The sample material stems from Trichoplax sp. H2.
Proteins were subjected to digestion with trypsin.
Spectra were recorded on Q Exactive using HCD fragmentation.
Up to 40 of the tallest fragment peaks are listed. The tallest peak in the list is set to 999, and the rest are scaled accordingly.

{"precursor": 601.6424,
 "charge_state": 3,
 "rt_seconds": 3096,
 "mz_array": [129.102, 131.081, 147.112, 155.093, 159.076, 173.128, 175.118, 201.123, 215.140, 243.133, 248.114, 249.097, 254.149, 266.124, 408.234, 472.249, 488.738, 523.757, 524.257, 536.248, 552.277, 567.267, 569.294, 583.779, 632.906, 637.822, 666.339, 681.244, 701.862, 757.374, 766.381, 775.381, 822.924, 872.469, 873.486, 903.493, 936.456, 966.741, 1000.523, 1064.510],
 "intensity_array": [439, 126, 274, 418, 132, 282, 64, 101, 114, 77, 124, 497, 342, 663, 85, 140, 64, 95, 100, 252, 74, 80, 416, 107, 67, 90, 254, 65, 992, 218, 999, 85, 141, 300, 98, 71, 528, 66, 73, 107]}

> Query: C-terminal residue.
K = lysine.

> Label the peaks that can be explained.
y1 +K: 147.112
y6: 775.381
y7 +K: 903.493
y10^2+ +EEI: 637.822
y11^2+ +G: 666.339
y12^2+ +A: 701.862
y13^2+ +E: 766.381
y14^2+ +L: 822.924
b2 +AS: 159.076
b5 +LEA: 472.249
y1-H2O: 129.102
y6-H2O: 757.374
b3-H2O: 254.149
a2: 131.081
internal SL-CO: 173.128
internal SL: 201.123
internal LE-CO: 215.140
internal LE: 243.133

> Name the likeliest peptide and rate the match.
ASLEAGEEIKEENQKK
ID confidence: very strong

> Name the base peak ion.
m/z: 766.381 | Ion: y13^2+ | Description: the last 13 residues (EAGEEIKEENQKK), charge 2+

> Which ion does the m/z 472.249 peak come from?
m/z 472.249: b5, the first 5 residues (ASLEA), charge 1+.